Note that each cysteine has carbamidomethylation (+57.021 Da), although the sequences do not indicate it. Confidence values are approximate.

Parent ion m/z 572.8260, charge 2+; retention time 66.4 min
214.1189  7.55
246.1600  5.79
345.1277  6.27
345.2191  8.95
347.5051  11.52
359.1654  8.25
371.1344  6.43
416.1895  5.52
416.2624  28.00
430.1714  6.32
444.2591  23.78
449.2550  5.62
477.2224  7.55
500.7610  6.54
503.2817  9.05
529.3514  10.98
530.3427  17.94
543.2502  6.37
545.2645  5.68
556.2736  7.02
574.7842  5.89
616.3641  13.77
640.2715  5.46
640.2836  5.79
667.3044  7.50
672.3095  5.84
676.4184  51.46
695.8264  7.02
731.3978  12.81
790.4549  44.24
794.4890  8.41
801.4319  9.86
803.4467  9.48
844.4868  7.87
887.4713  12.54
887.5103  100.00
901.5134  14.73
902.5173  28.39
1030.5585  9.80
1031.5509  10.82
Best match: SGLPNFLAVAR, high
PTMs: none
Error: -2.3 ppm
Intensity explained: 48%
Cleavages seen: 7 of 10
Stretches of unproven order: S1-L3, A10-R11
Annotated peaks: y8 = 887.5103 | y6 = 676.4184 | y7 = 790.4549 | y4 = 416.2624 | y8++ = 444.2591 | y5 = 529.3514 | y3 = 345.2191 | y2 = 246.1600

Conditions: organism=Adineta vaga. Sample conditions: material: whole animal soluble protein extract. Peptides were produced with trypsin as the protease. Acquisition was done on timsTOF Pro.